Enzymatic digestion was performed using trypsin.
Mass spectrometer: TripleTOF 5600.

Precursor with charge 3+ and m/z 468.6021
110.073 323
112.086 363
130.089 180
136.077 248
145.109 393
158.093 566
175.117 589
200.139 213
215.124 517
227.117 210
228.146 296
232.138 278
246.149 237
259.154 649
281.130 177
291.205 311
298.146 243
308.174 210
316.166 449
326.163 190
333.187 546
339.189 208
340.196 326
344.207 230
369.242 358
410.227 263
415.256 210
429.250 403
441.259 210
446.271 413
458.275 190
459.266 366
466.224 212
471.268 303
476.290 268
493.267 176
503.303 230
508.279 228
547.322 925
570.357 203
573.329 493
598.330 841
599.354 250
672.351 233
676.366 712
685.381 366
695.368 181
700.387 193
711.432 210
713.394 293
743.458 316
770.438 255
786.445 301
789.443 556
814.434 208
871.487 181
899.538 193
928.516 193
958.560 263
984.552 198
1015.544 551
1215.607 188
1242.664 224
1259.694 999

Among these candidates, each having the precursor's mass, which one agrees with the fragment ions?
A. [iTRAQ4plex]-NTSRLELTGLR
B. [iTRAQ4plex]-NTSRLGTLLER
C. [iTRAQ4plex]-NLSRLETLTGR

C

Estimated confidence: confident, 99%
Peak identities:
112.086  imm. R-NH3
145.109  intact tag
158.093  y1-NH3
175.117  y1
215.124  y4-NH3²⁺
232.138  y2
259.154  b1
316.166  y3-NH3
333.187  y3
429.250  b6²⁺
441.259  b3-H2O
446.271  y4
459.266  b3
471.268  b7-NH3²⁺
508.279  y9-NH3²⁺
547.322  y5
573.329  y10²⁺
676.366  y6
711.432  b5-NH3
789.443  y7
928.516  y8-NH3
958.560  b7
1015.544  y9-NH3